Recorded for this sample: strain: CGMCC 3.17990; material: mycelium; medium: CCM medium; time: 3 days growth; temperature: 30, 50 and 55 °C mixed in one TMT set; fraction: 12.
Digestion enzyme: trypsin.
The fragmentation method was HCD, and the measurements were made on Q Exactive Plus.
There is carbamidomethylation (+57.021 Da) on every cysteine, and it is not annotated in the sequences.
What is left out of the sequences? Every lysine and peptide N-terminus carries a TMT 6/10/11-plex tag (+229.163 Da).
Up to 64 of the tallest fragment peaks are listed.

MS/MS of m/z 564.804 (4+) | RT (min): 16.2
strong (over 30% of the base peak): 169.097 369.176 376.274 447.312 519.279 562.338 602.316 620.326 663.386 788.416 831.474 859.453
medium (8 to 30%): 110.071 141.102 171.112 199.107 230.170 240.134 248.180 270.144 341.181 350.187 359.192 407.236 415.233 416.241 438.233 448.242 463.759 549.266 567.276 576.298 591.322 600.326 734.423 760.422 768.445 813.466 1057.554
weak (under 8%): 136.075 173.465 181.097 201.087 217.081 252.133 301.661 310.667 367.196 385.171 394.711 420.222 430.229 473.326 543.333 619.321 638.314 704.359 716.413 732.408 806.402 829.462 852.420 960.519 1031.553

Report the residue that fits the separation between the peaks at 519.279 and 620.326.
The residue matching the gap of 101.047 is threonine (T), residue mass 101.048.

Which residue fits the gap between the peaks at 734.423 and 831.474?
The distance between the peaks is 97.051, which fits the residue mass of proline (P), 97.053.

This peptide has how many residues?
19 residues long.

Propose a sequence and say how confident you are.
SMATPAAPTPAAEPATDAK (confident)

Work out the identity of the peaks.
141.10 int PA-28, 169.10 int PA, 171.11 int TP-28, 181.10 int TP-18, 199.11 int TP, 201.09 int AE, 217.08 int TD, 230.17 intact tag, 240.13 int PAA, 252.13 int ATP-18, 270.14 int ATP, 341.18 int ATPA, 367.20 int APTP, 369.18 int PAAE, 376.27 y1, 385.17 int PATD, 407.24 y6-18^2, 416.24 y6^2, 430.23 b2-18, 438.23 int PAAPT, 447.31 y2, 448.24 b2, 519.28 b3, 562.34 y3, 567.28 int PTPAAE, 591.32 y10-18^2, 600.33 y10^2, 602.32 b4-18, 620.33 b4, 663.39 y4, 716.41 y5-18, 734.42 y5, 760.42 a6, 788.42 b6, 813.47 y6-18, 831.47 y6, 859.45 b7, 960.52 y7, 1031.55 y8, 1057.55 b9